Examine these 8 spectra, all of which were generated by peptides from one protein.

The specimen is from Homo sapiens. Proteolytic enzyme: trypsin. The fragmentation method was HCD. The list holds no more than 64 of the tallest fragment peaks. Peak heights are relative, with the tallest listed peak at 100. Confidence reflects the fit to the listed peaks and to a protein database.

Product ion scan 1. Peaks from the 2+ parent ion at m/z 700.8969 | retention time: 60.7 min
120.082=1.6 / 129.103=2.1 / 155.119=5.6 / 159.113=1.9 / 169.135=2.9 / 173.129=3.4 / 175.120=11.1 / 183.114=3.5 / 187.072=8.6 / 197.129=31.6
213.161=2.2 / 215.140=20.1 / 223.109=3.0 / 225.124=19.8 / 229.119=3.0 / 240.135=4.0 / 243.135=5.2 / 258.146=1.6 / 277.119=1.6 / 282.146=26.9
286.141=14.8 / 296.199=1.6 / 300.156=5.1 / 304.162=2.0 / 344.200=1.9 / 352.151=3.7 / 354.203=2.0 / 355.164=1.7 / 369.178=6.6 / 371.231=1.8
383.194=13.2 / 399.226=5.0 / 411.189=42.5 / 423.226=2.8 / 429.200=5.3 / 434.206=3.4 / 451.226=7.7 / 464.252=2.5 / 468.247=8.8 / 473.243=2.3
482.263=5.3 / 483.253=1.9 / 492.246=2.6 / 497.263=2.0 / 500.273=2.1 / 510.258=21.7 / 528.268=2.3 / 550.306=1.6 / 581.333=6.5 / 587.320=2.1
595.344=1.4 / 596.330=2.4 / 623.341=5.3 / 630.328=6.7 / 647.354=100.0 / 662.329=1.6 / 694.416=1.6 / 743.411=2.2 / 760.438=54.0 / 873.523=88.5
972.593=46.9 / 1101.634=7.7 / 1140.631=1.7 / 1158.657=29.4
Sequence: [+42.0106]-SLGEVLLPVFER
Reliability: 99%
Other possibilities: n/a
Peaks accounted for:
120.082=1.6 = imm(F) / 129.103=2.1 = ? / 155.119=5.6 = ? / 159.113=1.9 = ? / 169.135=2.9 = int. PV-CO / 173.129=3.4 = ? / 175.120=11.1 = y1+ / 183.114=3.5 = ? / 187.072=8.6 = int. GE / 197.129=31.6 = int. PV
213.161=2.2 = int. VL / 215.140=20.1 = a2+ / 223.109=3.0 = ? / 225.124=19.8 = b2-H2O+ / 229.119=3.0 = int. EV / 240.135=4.0 = ? / 243.135=5.2 = b2+ / 258.146=1.6 = ? / 277.119=1.6 = int. FE / 282.146=26.9 = b3-H2O+
286.141=14.8 = int. GEV / 296.199=1.6 = ? / 300.156=5.1 = b3+ / 304.162=2.0 = y2+ / 344.200=1.9 = int. PVF / 352.151=3.7 = ? / 354.203=2.0 = ? / 355.164=1.7 = ? / 369.178=6.6 = ? / 371.231=1.8 = ?
383.194=13.2 = ? / 399.226=5.0 = int. LGEV / 411.189=42.5 = b4-H2O+ / 423.226=2.8 = ? / 429.200=5.3 = b4+ / 434.206=3.4 = y3-NH3+ / 451.226=7.7 = ? / 464.252=2.5 = ? / 468.247=8.8 = ? / 473.243=2.3 = int. PVFE
482.263=5.3 = ? / 483.253=1.9 = ? / 492.246=2.6 = ? / 497.263=2.0 = ? / 500.273=2.1 = a5+ / 510.258=21.7 = b5-H2O+ / 528.268=2.3 = b5+ / 550.306=1.6 = y4+ / 581.333=6.5 = ? / 587.320=2.1 = ?
595.344=1.4 = ? / 596.330=2.4 = ? / 623.341=5.3 = b6-H2O+ / 630.328=6.7 = y5-NH3+ / 647.354=100.0 = y5+ / 662.329=1.6 = ? / 694.416=1.6 = ? / 743.411=2.2 = y6-NH3+ / 760.438=54.0 = y6+ / 873.523=88.5 = y7+
972.593=46.9 = y8+ / 1101.634=7.7 = y9+ / 1140.631=1.7 = ? / 1158.657=29.4 = y10+

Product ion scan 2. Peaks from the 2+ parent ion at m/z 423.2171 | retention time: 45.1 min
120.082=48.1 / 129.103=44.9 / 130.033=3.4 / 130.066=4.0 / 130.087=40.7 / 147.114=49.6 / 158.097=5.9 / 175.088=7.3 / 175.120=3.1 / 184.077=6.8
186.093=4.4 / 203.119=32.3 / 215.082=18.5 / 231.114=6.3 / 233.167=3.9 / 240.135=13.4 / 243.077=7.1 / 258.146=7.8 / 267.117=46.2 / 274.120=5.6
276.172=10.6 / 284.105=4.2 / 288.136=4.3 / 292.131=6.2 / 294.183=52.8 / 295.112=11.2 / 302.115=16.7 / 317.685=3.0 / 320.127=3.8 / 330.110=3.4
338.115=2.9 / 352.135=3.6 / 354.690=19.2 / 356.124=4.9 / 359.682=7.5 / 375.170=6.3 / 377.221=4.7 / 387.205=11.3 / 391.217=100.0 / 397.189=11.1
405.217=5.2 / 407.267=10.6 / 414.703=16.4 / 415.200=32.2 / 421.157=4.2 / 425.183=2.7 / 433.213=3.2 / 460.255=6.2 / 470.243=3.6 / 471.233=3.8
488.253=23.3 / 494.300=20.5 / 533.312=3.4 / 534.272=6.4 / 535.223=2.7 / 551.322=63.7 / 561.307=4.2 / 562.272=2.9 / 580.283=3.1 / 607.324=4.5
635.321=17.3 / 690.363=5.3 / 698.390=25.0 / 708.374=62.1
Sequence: M[+15.9949]FGSLFK
Reliability: 99%
Other possibilities: n/a
Peaks accounted for:
120.082=48.1 = imm(F) / 129.103=44.9 = y1-H2O+ / 130.033=3.4 = ? / 130.066=4.0 = ? / 130.087=40.7 = y1-NH3+ / 147.114=49.6 = y1+ / 158.097=5.9 = ? / 175.088=7.3 = ? / 175.120=3.1 = ? / 184.077=6.8 = ?
186.093=4.4 = ? / 203.119=32.3 = ? / 215.082=18.5 = ? / 231.114=6.3 = b2-CH4SO+ / 233.167=3.9 = ? / 240.135=13.4 = int. GSL-H2O / 243.077=7.1 = ? / 258.146=7.8 = int. GSL / 267.117=46.2 = a2+ / 274.120=5.6 = int. FGS-H2O
276.172=10.6 = y2-H2O+ / 284.105=4.2 = ? / 288.136=4.3 = b3-CH4SO+ / 292.131=6.2 = int. FGS / 294.183=52.8 = y2+ / 295.112=11.2 = b2+ / 302.115=16.7 = ? / 317.685=3.0 = ? / 320.127=3.8 = ? / 330.110=3.4 = ?
338.115=2.9 = ? / 352.135=3.6 = b3+ / 354.690=19.2 = ? / 356.124=4.9 = ? / 359.682=7.5 = ? / 375.170=6.3 = b4-CH4SO+ / 377.221=4.7 = ? / 387.205=11.3 = ? / 391.217=100.0 = parent-CH4SO++ / 397.189=11.1 = ?
405.217=5.2 = int. FGSL / 407.267=10.6 = y3+ / 414.703=16.4 = parent-NH3++ / 415.200=32.2 = ? / 421.157=4.2 = b4-H2O+ / 425.183=2.7 = ? / 433.213=3.2 = ? / 460.255=6.2 = ? / 470.243=3.6 = ? / 471.233=3.8 = ?
488.253=23.3 = b5-CH4SO+ / 494.300=20.5 = y4+ / 533.312=3.4 = y5-H2O+ / 534.272=6.4 = ? / 535.223=2.7 = ? / 551.322=63.7 = y5+ / 561.307=4.2 = ? / 562.272=2.9 = ? / 580.283=3.1 = ? / 607.324=4.5 = ?
635.321=17.3 = b6-CH4SO+ / 690.363=5.3 = ? / 698.390=25.0 = y6+ / 708.374=62.1 = ?

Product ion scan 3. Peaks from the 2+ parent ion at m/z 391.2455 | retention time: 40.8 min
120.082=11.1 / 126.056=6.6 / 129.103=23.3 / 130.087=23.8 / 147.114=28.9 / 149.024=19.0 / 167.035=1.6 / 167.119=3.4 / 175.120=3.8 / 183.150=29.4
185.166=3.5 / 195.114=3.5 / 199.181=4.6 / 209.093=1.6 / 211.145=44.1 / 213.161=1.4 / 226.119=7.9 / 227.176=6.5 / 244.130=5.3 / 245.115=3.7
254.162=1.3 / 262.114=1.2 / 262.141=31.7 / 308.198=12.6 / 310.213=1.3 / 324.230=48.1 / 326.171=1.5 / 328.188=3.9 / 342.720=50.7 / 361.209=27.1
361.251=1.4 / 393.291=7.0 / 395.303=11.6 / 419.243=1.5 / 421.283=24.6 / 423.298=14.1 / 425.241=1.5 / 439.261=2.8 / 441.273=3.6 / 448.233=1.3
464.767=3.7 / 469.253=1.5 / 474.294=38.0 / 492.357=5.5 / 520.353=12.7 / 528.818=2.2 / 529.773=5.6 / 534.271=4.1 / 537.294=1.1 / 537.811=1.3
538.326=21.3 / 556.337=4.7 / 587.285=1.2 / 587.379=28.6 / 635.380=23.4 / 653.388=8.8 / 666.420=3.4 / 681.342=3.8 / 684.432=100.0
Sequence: PPLLVDK
Reliability: 99%
Other possibilities: n/a
Peaks accounted for:
120.082=11.1 = ? / 126.056=6.6 = ? / 129.103=23.3 = y1-H2O+ / 130.087=23.8 = y1-NH3+ / 147.114=28.9 = y1+ / 149.024=19.0 = ? / 167.035=1.6 = ? / 167.119=3.4 = a2+ / 175.120=3.8 = ? / 183.150=29.4 = int. PL-CO
185.166=3.5 = int. LV-CO / 195.114=3.5 = b2+ / 199.181=4.6 = int. LL-CO / 209.093=1.6 = ? / 211.145=44.1 = int. PL / 213.161=1.4 = int. LV / 226.119=7.9 = ? / 227.176=6.5 = int. LL / 244.130=5.3 = y2-H2O+ / 245.115=3.7 = y2-NH3+
254.162=1.3 = ? / 262.114=1.2 = ? / 262.141=31.7 = y2+ / 308.198=12.6 = b3+ / 310.213=1.3 = ? / 324.230=48.1 = int. PLL / 326.171=1.5 = ? / 328.188=3.9 = int. LVD / 342.720=50.7 = y6++ / 361.209=27.1 = y3+
361.251=1.4 = ? / 393.291=7.0 = ? / 395.303=11.6 = ? / 419.243=1.5 = ? / 421.283=24.6 = b4+ / 423.298=14.1 = int. PLLV / 425.241=1.5 = ? / 439.261=2.8 = ? / 441.273=3.6 = int. LLVD / 448.233=1.3 = ?
464.767=3.7 = ? / 469.253=1.5 = ? / 474.294=38.0 = y4+ / 492.357=5.5 = a5+ / 520.353=12.7 = b5+ / 528.818=2.2 = ? / 529.773=5.6 = ? / 534.271=4.1 = ? / 537.294=1.1 = ? / 537.811=1.3 = ?
538.326=21.3 = int. PLLVD / 556.337=4.7 = ? / 587.285=1.2 = ? / 587.379=28.6 = y5+ / 635.380=23.4 = b6+ / 653.388=8.8 = ? / 666.420=3.4 = y6-H2O+ / 681.342=3.8 = ? / 684.432=100.0 = y6+

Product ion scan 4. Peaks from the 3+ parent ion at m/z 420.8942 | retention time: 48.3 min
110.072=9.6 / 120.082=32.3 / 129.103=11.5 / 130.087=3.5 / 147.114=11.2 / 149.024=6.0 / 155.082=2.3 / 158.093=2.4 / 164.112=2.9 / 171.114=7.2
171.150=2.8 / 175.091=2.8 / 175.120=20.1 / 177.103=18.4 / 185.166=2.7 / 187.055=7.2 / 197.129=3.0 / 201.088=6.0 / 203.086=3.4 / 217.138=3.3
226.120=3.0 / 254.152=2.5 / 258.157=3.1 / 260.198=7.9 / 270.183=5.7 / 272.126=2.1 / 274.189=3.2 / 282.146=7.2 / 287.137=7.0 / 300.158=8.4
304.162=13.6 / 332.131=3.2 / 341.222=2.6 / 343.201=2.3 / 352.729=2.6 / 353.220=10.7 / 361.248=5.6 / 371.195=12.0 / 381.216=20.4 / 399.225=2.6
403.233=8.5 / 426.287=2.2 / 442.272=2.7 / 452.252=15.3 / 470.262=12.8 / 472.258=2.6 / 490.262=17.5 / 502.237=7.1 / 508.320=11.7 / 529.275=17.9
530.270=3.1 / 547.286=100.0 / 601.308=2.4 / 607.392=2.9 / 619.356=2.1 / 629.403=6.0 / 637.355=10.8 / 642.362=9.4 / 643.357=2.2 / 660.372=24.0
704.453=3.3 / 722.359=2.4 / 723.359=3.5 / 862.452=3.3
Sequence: EAVVAMIGSVER
Reliability: 99%
Other possibilities: n/a
Peaks accounted for:
110.072=9.6 = ? / 120.082=32.3 = ? / 129.103=11.5 = ? / 130.087=3.5 = ? / 147.114=11.2 = ? / 149.024=6.0 = ? / 155.082=2.3 = ? / 158.093=2.4 = y1-NH3+ / 164.112=2.9 = ? / 171.114=7.2 = int. AV
171.150=2.8 = ? / 175.091=2.8 = int. AM-CO / 175.120=20.1 = y1+ / 177.103=18.4 = ? / 185.166=2.7 = ? / 187.055=7.2 = ? / 197.129=3.0 = ? / 201.088=6.0 = b2+ / 203.086=3.4 = int. AM / 217.138=3.3 = ?
226.120=3.0 = ? / 254.152=2.5 = ? / 258.157=3.1 = ? / 260.198=7.9 = ? / 270.183=5.7 = int. AVV / 272.126=2.1 = ? / 274.189=3.2 = ? / 282.146=7.2 = b3-H2O+ / 287.137=7.0 = y2-NH3+ / 300.158=8.4 = b3+
304.162=13.6 = y2+ / 332.131=3.2 = ? / 341.222=2.6 = int. AVVA / 343.201=2.3 = ? / 352.729=2.6 = ? / 353.220=10.7 = ? / 361.248=5.6 = ? / 371.195=12.0 = ? / 381.216=20.4 = b4-H2O+ / 399.225=2.6 = b4+
403.233=8.5 = y3+ / 426.287=2.2 = ? / 442.272=2.7 = ? / 452.252=15.3 = b5-H2O+ / 470.262=12.8 = b5+ / 472.258=2.6 = y4-H2O+ / 490.262=17.5 = y4+ / 502.237=7.1 = ? / 508.320=11.7 = ? / 529.275=17.9 = y5-H2O+
530.270=3.1 = ? / 547.286=100.0 = y5+ / 601.308=2.4 = b6+ / 607.392=2.9 = ? / 619.356=2.1 = ? / 629.403=6.0 = ? / 637.355=10.8 = ? / 642.362=9.4 = y6-H2O+ / 643.357=2.2 = ? / 660.372=24.0 = y6+
704.453=3.3 = ? / 722.359=2.4 = ? / 723.359=3.5 = ? / 862.452=3.3 = y8+

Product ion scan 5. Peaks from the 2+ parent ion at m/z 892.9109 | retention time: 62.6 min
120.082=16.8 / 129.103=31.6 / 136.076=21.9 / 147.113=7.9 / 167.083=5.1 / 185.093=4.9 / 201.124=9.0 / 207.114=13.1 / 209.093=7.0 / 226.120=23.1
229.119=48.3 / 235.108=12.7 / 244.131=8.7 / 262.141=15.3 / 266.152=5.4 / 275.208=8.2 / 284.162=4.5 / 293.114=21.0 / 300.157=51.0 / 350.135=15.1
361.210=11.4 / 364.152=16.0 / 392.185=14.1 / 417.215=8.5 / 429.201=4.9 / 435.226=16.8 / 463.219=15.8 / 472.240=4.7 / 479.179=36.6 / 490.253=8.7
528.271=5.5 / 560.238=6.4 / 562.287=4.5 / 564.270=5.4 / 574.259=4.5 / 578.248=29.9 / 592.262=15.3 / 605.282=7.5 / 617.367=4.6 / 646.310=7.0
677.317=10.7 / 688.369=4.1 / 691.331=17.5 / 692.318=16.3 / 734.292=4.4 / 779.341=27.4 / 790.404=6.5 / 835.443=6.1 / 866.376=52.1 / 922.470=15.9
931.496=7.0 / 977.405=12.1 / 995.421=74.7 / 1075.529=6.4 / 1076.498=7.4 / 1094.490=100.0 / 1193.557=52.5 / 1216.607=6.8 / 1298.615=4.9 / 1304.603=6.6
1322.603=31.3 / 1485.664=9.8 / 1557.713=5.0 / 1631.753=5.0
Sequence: IDAYEVVESSSDEVDK
Reliability: 99%
Other possibilities: n/a
Peaks accounted for:
120.082=16.8 = ? / 129.103=31.6 = y1-H2O+ / 136.076=21.9 = imm(Y) / 147.113=7.9 = y1+ / 167.083=5.1 = ? / 185.093=4.9 = ? / 201.124=9.0 = a2+ / 207.114=13.1 = int. AY-CO / 209.093=7.0 = ? / 226.120=23.1 = ?
229.119=48.3 = b2+ / 235.108=12.7 = int. AY / 244.131=8.7 = y2-H2O+ / 262.141=15.3 = y2+ / 266.152=5.4 = ? / 275.208=8.2 = ? / 284.162=4.5 = ? / 293.114=21.0 = int. YE / 300.157=51.0 = b3+ / 350.135=15.1 = int. DAY
361.210=11.4 = y3+ / 364.152=16.0 = int. AYE / 392.185=14.1 = int. YEV / 417.215=8.5 = ? / 429.201=4.9 = ? / 435.226=16.8 = a4+ / 463.219=15.8 = b4+ / 472.240=4.7 = y4-H2O+ / 479.179=36.6 = int. DAYE / 490.253=8.7 = y4+
528.271=5.5 = ? / 560.238=6.4 = ? / 562.287=4.5 = ? / 564.270=5.4 = a5+ / 574.259=4.5 = b5-H2O+ / 578.248=29.9 = ? / 592.262=15.3 = b5+ / 605.282=7.5 = y5+ / 617.367=4.6 = ? / 646.310=7.0 = ?
677.317=10.7 = ? / 688.369=4.1 = ? / 691.331=17.5 = b6+ / 692.318=16.3 = y6+ / 734.292=4.4 = ? / 779.341=27.4 = y7+ / 790.404=6.5 = b7+ / 835.443=6.1 = ? / 866.376=52.1 = y8+ / 922.470=15.9 = ?
931.496=7.0 = ? / 977.405=12.1 = y9-H2O+ / 995.421=74.7 = y9+ / 1075.529=6.4 = ? / 1076.498=7.4 = ? / 1094.490=100.0 = y10+ / 1193.557=52.5 = y11+ / 1216.607=6.8 = ? / 1298.615=4.9 = ? / 1304.603=6.6 = y12-H2O+
1322.603=31.3 = y12+ / 1485.664=9.8 = y13+ / 1557.713=5.0 = ? / 1631.753=5.0 = ?

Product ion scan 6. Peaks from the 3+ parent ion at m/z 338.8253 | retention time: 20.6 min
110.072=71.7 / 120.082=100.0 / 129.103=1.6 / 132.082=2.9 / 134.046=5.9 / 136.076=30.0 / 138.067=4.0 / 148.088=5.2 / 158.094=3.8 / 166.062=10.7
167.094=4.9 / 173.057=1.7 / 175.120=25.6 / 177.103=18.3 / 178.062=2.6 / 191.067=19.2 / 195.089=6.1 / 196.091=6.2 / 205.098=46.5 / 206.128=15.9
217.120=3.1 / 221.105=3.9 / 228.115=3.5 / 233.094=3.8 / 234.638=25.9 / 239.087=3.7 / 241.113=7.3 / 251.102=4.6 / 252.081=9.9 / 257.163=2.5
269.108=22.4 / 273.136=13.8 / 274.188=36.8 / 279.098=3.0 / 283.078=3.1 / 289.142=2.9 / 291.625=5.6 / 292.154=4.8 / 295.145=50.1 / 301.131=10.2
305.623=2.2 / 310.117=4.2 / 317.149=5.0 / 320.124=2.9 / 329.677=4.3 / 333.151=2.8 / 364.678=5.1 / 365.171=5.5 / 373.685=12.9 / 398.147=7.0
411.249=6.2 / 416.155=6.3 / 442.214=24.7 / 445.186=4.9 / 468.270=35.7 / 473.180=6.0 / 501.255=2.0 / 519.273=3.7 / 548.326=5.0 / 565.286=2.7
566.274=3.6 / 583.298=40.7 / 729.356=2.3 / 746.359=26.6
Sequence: MHYDGHVR
Reliability: 99%
Other possibilities: n/a
Peaks accounted for:
110.072=71.7 = imm(H) / 120.082=100.0 = ? / 129.103=1.6 = ? / 132.082=2.9 = ? / 134.046=5.9 = ? / 136.076=30.0 = imm(Y) / 138.067=4.0 = ? / 148.088=5.2 = ? / 158.094=3.8 = y1-NH3+ / 166.062=10.7 = ?
167.094=4.9 = int. GH-CO / 173.057=1.7 = int. DG / 175.120=25.6 = y1+ / 177.103=18.3 = ? / 178.062=2.6 = ? / 191.067=19.2 = ? / 195.089=6.1 = int. GH / 196.091=6.2 = ? / 205.098=46.5 = ? / 206.128=15.9 = y3++
217.120=3.1 = ? / 221.105=3.9 = ? / 228.115=3.5 = ? / 233.094=3.8 = ? / 234.638=25.9 = y4++ / 239.087=3.7 = ? / 241.113=7.3 = a2+ / 251.102=4.6 = int. YD-CO / 252.081=9.9 = ? / 257.163=2.5 = y2-NH3+
269.108=22.4 = b2+ / 273.136=13.8 = int. HY-CO / 274.188=36.8 = y2+ / 279.098=3.0 = int. YD / 283.078=3.1 = ? / 289.142=2.9 = ? / 291.625=5.6 = ? / 292.154=4.8 = y5++ / 295.145=50.1 = y7+++ / 301.131=10.2 = int. HY
305.623=2.2 = ? / 310.117=4.2 = int. DGH / 317.149=5.0 = ? / 320.124=2.9 = ? / 329.677=4.3 = ? / 333.151=2.8 = parent-NH3+++ / 364.678=5.1 = y6-H2O++ / 365.171=5.5 = y6-NH3++ / 373.685=12.9 = y6++ / 398.147=7.0 = ?
411.249=6.2 = y3+ / 416.155=6.3 = int. HYD / 442.214=24.7 = y7++ / 445.186=4.9 = ? / 468.270=35.7 = y4+ / 473.180=6.0 = int. HYDG / 501.255=2.0 = ? / 519.273=3.7 = ? / 548.326=5.0 = ? / 565.286=2.7 = y5-H2O+
566.274=3.6 = y5-NH3+ / 583.298=40.7 = y5+ / 729.356=2.3 = ? / 746.359=26.6 = y6+

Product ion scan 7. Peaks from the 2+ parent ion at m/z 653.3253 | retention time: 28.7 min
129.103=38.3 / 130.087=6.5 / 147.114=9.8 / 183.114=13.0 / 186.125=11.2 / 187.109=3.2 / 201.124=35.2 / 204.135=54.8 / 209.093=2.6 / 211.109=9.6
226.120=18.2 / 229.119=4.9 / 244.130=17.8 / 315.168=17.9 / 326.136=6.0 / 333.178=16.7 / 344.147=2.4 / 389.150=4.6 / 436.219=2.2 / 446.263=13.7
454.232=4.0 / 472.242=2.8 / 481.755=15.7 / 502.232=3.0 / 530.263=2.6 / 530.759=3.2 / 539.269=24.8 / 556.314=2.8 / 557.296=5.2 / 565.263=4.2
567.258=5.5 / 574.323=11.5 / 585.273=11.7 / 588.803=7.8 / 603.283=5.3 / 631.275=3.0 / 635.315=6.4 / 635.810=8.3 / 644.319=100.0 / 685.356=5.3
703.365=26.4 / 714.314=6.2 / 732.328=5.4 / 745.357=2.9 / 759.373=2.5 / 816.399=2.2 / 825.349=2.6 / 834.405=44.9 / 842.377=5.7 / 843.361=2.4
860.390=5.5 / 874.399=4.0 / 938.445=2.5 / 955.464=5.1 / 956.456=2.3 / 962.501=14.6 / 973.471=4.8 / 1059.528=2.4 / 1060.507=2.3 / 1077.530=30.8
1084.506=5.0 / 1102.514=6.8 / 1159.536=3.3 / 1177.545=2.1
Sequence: EVDKMEQLEGK
Reliability: 99%
Other possibilities: n/a
Peaks accounted for:
129.103=38.3 = y1-H2O+ / 130.087=6.5 = y1-NH3+ / 147.114=9.8 = y1+ / 183.114=13.0 = ? / 186.125=11.2 = y2-H2O+ / 187.109=3.2 = y2-NH3+ / 201.124=35.2 = a2+ / 204.135=54.8 = y2+ / 209.093=2.6 = ? / 211.109=9.6 = b2-H2O+
226.120=18.2 = ? / 229.119=4.9 = b2+ / 244.130=17.8 = int. DK / 315.168=17.9 = y3-H2O+ / 326.136=6.0 = b3-H2O+ / 333.178=16.7 = y3+ / 344.147=2.4 = b3+ / 389.150=4.6 = int. MEQ / 436.219=2.2 = ? / 446.263=13.7 = y4+
454.232=4.0 = b4-H2O+ / 472.242=2.8 = b4+ / 481.755=15.7 = y8++ / 502.232=3.0 = int. MEQL / 530.263=2.6 = y9-H2O++ / 530.759=3.2 = y9-NH3++ / 539.269=24.8 = y9++ / 556.314=2.8 = y5-H2O+ / 557.296=5.2 = y5-NH3+ / 565.263=4.2 = ?
567.258=5.5 = ? / 574.323=11.5 = y5+ / 585.273=11.7 = b5-H2O+ / 588.803=7.8 = y10++ / 603.283=5.3 = b5+ / 631.275=3.0 = ? / 635.315=6.4 = ? / 635.810=8.3 = ? / 644.319=100.0 = parent-H2O++ / 685.356=5.3 = y6-H2O+
703.365=26.4 = y6+ / 714.314=6.2 = b6-H2O+ / 732.328=5.4 = b6+ / 745.357=2.9 = ? / 759.373=2.5 = ? / 816.399=2.2 = y7-H2O+ / 825.349=2.6 = ? / 834.405=44.9 = y7+ / 842.377=5.7 = b7-H2O+ / 843.361=2.4 = b7-NH3+
860.390=5.5 = b7+ / 874.399=4.0 = ? / 938.445=2.5 = ? / 955.464=5.1 = b8-H2O+ / 956.456=2.3 = ? / 962.501=14.6 = y8+ / 973.471=4.8 = b8+ / 1059.528=2.4 = y9-H2O+ / 1060.507=2.3 = y9-NH3+ / 1077.530=30.8 = y9+
1084.506=5.0 = b9-H2O+ / 1102.514=6.8 = b9+ / 1159.536=3.3 = b10+ / 1177.545=2.1 = ?

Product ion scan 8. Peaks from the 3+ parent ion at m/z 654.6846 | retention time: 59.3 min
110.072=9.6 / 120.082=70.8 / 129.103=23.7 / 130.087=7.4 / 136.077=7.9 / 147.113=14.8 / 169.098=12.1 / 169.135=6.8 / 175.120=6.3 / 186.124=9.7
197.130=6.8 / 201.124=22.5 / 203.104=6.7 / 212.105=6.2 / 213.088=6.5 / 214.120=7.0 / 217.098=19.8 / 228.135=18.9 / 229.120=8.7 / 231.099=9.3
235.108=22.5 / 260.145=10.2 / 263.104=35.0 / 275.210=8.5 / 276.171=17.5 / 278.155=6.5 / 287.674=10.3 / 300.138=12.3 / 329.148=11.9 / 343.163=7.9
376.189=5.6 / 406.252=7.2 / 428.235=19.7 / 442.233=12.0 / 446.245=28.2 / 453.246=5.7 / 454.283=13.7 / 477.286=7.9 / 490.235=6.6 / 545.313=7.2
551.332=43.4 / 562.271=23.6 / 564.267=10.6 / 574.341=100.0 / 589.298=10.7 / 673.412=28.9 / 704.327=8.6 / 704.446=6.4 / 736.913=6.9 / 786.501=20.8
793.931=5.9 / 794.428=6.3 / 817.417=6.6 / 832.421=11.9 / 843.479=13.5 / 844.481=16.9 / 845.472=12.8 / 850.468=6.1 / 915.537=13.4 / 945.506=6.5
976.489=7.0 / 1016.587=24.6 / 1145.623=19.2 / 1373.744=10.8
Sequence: FDLNVDIETEIVPAMKK
Reliability: 99%
Other possibilities: n/a
Peaks accounted for:
110.072=9.6 = ? / 120.082=70.8 = imm(F) / 129.103=23.7 = y1-H2O+ / 130.087=7.4 = y1-NH3+ / 136.077=7.9 = ? / 147.113=14.8 = y1+ / 169.098=12.1 = int. PA / 169.135=6.8 = int. VP-CO / 175.120=6.3 = ? / 186.124=9.7 = int. NV-CO
197.130=6.8 = int. VP / 201.124=22.5 = int. DL-CO / 203.104=6.7 = int. ET-CO / 212.105=6.2 = ? / 213.088=6.5 = int. ET-H2O / 214.120=7.0 = int. NV / 217.098=19.8 = ? / 228.135=18.9 = int. LN / 229.120=8.7 = int. DL / 231.099=9.3 = int. ET
235.108=22.5 = a2+ / 260.145=10.2 = int. MK / 263.104=35.0 = b2+ / 275.210=8.5 = y2+ / 276.171=17.5 = ? / 278.155=6.5 = ? / 287.674=10.3 = y5++ / 300.138=12.3 = int. PAM / 329.148=11.9 = int. NVD / 343.163=7.9 = int. DLN
376.189=5.6 = b3+ / 406.252=7.2 = y3+ / 428.235=19.7 = int. PAMK / 442.233=12.0 = int. DLNV / 446.245=28.2 = ? / 453.246=5.7 = ? / 454.283=13.7 = ? / 477.286=7.9 = y4+ / 490.235=6.6 = b4+ / 545.313=7.2 = ?
551.332=43.4 = ? / 562.271=23.6 = ? / 564.267=10.6 = ? / 574.341=100.0 = y5+ / 589.298=10.7 = b5+ / 673.412=28.9 = y6+ / 704.327=8.6 = b6+ / 704.446=6.4 = ? / 736.913=6.9 = y13++ / 786.501=20.8 = y7+
793.931=5.9 = y14++ / 794.428=6.3 = y14++ 13C / 817.417=6.6 = b7+ / 832.421=11.9 = ? / 843.479=13.5 = ? / 844.481=16.9 = ? / 845.472=12.8 = ? / 850.468=6.1 = y15++ / 915.537=13.4 = y8+ / 945.506=6.5 = ?
976.489=7.0 = ? / 1016.587=24.6 = y9+ / 1145.623=19.2 = y10+ / 1373.744=10.8 = y12+

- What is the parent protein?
  Pleckstrin homology domain-containing family G member 5 (PLEKHG5, O94827).

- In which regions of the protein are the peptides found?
  MHYDGHVR (1-8), FDLNVDIETEIVPAMKK (81-97), SLGEVLLPVFER (99-110), EVDKMEQLEGK (266-276), MFGSLFK (427-433), EAVVAMIGSVER (509-520), IDAYEVVESSSDEVDK (545-560), PPLLVDK (629-635).

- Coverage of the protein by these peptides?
  Of 1006 residues, they cover 90 (9%).